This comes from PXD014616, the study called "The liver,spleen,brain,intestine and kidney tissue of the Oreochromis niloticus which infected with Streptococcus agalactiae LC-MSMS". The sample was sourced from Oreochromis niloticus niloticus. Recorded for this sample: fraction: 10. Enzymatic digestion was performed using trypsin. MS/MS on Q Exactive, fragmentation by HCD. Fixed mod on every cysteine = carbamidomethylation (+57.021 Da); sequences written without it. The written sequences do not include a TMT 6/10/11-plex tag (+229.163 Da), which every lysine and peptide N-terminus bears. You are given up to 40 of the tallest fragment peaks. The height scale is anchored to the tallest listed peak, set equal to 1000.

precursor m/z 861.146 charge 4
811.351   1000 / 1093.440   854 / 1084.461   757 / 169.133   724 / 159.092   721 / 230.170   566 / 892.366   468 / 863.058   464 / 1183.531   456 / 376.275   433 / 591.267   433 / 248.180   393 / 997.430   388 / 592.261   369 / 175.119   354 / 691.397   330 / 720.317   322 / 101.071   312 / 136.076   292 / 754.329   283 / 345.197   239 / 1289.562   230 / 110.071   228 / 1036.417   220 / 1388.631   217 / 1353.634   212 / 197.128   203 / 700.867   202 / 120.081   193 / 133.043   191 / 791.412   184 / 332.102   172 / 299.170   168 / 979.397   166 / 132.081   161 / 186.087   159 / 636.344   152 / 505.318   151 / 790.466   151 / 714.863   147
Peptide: DSCQGDSGGPVVCNGQLQGIVSWGYGCAQR - 99%
PTMs: only the fixed ones
Bonds covered: 17 of 29
Order not fixed by the main ion series: S2-C3, G5-D6, P10-V11, C13-Q18, G19-I20, G26-Q29
Identified fragments: {"175.119": "y(1)", "591.267": "y(5)", "754.329": "y(6)", "811.351": "y(7)", "997.430": "y(8)", "1084.461": "y(9)", "1183.531": "y(10)", "1353.634": "y(12)", "345.197": "b(1)", "592.261": "b(3)", "720.317": "b(4)", "892.366": "b(6)", "979.397": "b(7)", "1036.417": "b(8)", "1093.440": "b(9)", "1289.562": "b(11)", "1388.631": "b(12)", "169.133": "internal PV-CO", "186.087": "internal QG", "197.128": "internal PV", "299.170": "internal GQL", "332.102": "internal CNG", "101.071": "immonium Q", "133.043": "immonium C(cam)", "136.076": "immonium Y", "159.092": "immonium W", "230.170": "tag ion"}